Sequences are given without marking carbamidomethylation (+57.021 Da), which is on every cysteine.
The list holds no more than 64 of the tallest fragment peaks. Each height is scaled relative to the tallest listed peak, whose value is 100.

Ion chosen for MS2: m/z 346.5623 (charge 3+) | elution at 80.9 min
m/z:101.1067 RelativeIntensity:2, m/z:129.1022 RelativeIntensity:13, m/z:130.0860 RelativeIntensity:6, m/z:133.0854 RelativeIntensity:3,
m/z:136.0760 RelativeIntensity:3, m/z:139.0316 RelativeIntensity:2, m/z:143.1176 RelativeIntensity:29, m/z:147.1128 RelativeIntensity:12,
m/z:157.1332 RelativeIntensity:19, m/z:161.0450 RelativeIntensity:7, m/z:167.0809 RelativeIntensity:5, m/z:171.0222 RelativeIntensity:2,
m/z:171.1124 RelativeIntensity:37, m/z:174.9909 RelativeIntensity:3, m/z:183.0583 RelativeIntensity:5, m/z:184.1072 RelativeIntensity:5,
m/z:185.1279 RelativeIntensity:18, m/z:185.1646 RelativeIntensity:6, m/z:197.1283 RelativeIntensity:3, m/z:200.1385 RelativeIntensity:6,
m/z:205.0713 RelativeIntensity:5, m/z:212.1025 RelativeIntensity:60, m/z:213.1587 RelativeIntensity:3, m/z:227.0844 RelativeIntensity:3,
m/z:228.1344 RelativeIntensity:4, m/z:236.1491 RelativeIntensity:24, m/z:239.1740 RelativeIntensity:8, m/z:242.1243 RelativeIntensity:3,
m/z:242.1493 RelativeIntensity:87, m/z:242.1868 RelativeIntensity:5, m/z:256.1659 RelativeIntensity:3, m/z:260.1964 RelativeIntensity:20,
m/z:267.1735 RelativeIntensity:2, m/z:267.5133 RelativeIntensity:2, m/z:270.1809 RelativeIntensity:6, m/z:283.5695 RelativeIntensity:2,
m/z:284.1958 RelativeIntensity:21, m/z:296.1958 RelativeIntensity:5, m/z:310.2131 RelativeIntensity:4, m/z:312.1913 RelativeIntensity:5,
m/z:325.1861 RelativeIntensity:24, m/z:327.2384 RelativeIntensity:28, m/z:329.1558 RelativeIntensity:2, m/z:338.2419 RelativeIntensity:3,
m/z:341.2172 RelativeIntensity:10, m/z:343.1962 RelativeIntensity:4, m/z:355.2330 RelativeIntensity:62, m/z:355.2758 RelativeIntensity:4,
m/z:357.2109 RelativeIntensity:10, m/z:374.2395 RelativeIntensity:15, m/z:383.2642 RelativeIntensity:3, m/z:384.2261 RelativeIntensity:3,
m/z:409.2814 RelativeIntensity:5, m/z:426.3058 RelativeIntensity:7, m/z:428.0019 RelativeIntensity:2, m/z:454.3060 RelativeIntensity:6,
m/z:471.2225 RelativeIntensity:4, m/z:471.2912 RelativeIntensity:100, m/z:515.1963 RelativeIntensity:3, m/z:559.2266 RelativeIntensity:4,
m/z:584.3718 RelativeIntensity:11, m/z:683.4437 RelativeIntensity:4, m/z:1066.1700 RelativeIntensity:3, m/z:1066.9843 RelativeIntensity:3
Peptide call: AVALVLPNLK [0.99]
Modified residues: none; Formula: C49H88N12O12; Calculated monoisotopic mass: 1036.6645 Da; Precursor error: +0.6 ppm; Share of listed intensity explained: 84%; Cleavages seen: 8 of 9; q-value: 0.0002; Species: Marchantia polymorpha
Fragment ions: {"101.1067": "imm K", "129.1022": "y1-H2O", "130.0860": "y1-NH3", "143.1176": "a2", "147.1128": "y1", "157.1332": "AL-CO internal", "171.1124": "b2", "184.1072": "PN-CO internal", "185.1279": "AL internal", "185.1646": "LV-CO internal", "200.1385": "NL-CO internal", "212.1025": "PN internal", "213.1587": "LV internal", "228.1344": "NL internal", "236.1491": "y4++", "242.1493": "b3", "242.1868": "y2-H2O", "260.1964": "y2", "284.1958": "VAL internal", "310.2131": "VLP internal", "325.1861": "LPN internal", "327.2384": "a4", "355.2330": "b4", "357.2109": "y3-NH3", "374.2395": "y3", "383.2642": "VALV internal", "426.3058": "a5", "454.3060": "b5", "471.2912": "y4", "584.3718": "y5", "683.4437": "y6"}

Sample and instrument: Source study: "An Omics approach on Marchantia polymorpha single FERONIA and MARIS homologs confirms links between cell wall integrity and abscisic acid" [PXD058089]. Sample: Marchantia polymorpha. Sample conditions: run type: fraction series; material: thallus with rhizoids; pooled conditions: Tak-1, Tak-2, Mpfer-1, Mpmri-1; extract: strong cation exchange fractionation; fraction: SCX fraction 6. Protease for the digest: trypsin. Recorded with HCD fragmentation (instrument: Q Exactive Plus).